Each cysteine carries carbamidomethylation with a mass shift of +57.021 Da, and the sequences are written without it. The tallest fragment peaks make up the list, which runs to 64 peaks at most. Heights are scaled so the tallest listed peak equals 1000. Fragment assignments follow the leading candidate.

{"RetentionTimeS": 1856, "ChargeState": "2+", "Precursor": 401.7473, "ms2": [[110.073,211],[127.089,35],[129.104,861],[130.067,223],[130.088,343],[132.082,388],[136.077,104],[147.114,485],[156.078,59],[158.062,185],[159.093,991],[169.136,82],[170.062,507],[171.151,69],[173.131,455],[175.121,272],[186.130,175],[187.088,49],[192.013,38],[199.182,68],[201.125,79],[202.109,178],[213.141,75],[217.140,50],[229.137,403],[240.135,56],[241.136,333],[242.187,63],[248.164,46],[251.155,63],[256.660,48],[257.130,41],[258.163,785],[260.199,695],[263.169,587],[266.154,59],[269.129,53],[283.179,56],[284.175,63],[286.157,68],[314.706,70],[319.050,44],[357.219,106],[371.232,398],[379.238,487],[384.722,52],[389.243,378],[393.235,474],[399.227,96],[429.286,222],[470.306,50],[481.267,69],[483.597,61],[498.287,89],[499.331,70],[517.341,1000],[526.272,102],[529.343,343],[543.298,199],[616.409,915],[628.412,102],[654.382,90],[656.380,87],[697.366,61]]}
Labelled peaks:
- y1 +K, 147.114
- y2 +L, 260.199
- y3 +E, 389.243
- y4 +K, 517.341
- y5 +V, 616.409
- b2 +WV, 286.157
- b4 +KE, 543.298
- b5 +L, 656.380
- y1-H2O, 129.104
- y1-NH3, 130.088
- y2-H2O, 242.187
- y3-H2O, 371.232
- y4-H2O, 499.331
- b4-NH3, 526.272
- a2, 258.163
- precursor-NH3++, 393.235
- internal-VKE, 357.219
- imm W, 159.093
Proposed sequence: WVKELK
ID confidence: 0.99
Alternative assignments: none
Modified residues: none
Theoretical neutral mass: 801.4749 Da
Cleavages seen: 5 of 5
Source protein: Ras-related protein Rab-31 (RAB31, Q13636)
Position in protein: 100-105
Taxon: Homo sapiens
Measured neutral mass: 801.480 Da

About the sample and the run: Origin (species): Homo sapiens. The enzyme used for digestion was trypsin. The fragments were produced by HCD.